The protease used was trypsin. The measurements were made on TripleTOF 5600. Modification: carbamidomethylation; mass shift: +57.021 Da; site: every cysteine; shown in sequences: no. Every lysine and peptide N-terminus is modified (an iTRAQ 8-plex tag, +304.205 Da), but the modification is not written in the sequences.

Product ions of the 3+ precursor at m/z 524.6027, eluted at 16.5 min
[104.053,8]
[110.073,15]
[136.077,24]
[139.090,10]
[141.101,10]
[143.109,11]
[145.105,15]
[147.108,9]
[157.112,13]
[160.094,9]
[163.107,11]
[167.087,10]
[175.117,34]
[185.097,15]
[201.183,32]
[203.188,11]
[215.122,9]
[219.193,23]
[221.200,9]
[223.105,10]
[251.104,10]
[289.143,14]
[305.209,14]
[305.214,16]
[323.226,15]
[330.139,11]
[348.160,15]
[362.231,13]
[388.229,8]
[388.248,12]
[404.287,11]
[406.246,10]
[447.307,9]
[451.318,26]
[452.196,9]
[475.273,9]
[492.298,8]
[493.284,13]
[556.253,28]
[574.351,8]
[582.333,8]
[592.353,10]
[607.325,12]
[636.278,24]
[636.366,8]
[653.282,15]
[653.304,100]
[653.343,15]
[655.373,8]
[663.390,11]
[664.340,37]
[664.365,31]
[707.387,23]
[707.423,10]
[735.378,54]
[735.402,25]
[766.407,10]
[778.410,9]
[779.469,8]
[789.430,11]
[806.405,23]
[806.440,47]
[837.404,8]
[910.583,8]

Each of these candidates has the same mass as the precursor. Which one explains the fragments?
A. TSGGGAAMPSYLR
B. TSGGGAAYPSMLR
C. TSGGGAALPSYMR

Answer: C

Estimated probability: 0.99
What each peak is: 104.053 immonium M | 136.077 immonium Y | 175.117 y1 | 305.214 whole tag | 452.196 y3-NH3 | 475.273 b2-H2O | 493.284 b2 | 556.253 y4 | 607.325 b4 | 636.278 y5-NH3 | 653.304 y5 | 664.365 b5 | 735.402 b6 | 766.407 y6 | 806.440 b7